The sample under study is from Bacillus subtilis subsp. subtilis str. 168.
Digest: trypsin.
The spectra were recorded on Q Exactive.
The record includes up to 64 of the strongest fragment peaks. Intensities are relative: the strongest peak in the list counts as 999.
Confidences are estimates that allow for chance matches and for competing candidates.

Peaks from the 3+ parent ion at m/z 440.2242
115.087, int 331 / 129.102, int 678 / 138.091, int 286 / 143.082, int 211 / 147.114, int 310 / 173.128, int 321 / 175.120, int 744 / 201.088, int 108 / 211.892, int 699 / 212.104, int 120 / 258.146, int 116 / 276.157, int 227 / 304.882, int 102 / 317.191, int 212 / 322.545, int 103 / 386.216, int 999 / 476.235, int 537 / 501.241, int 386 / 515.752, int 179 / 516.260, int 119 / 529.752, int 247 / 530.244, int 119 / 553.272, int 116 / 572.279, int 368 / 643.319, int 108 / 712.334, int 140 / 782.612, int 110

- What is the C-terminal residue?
  K = lysine.

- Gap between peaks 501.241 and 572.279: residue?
  Observed 71.038, residue mass 71.037, matched to alanine (A).

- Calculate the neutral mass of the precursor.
  It comes to 1317.651 Da, via (m/z − 1.00728) × 3.

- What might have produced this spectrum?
  NRTEAASIAEEK (very high)

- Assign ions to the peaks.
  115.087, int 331 unknown / 129.102, int 678 y1-H2O+ / 138.091, int 286 unknown / 143.082, int 211 unknown / 147.114, int 310 y1+ / 173.128, int 321 unknown / 175.120, int 744 unknown / 201.088, int 108 unknown / 211.892, int 699 unknown / 212.104, int 120 unknown / 258.146, int 116 y2-H2O+ / 276.157, int 227 y2+ / 304.882, int 102 unknown / 317.191, int 212 unknown / 322.545, int 103 unknown / 386.216, int 999 unknown / 476.235, int 537 y4+ / 501.241, int 386 b4+ / 515.752, int 179 y10-H2O++ / 516.260, int 119 unknown / 529.752, int 247 unknown / 530.244, int 119 unknown / 553.272, int 116 unknown / 572.279, int 368 b5+ / 643.319, int 108 b6+ / 712.334, int 140 b7-H2O+ / 782.612, int 110 unknown

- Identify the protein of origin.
  Uncharacterized transcriptional regulatory protein YvfU (yvfU, O07019), residues 186 to 197.